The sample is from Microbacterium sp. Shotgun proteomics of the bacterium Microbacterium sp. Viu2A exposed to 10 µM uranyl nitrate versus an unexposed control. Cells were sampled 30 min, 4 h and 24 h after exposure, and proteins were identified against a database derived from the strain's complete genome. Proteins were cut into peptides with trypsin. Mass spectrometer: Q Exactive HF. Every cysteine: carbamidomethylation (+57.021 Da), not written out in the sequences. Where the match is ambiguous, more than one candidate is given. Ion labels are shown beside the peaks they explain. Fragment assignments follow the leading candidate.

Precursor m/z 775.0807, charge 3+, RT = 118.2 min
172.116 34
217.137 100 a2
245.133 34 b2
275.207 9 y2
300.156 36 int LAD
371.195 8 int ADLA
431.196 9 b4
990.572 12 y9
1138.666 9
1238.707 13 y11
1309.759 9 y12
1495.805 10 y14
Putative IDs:
#1 MLADLAVNDAATFTTLVETAKK (confidence 0.90)
Formula: C102H171N25O34S | Calculated mass: 2322.2141 Da | Precursor error: +2.7 ppm | Explained intensity: 85% | Bond coverage: 7 of 21 | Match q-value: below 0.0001 | Protein match: Large ribosomal subunit protein bL20 (rplT, A0A4Y4B6B8) | Precursor neutral mass: 2322.220 Da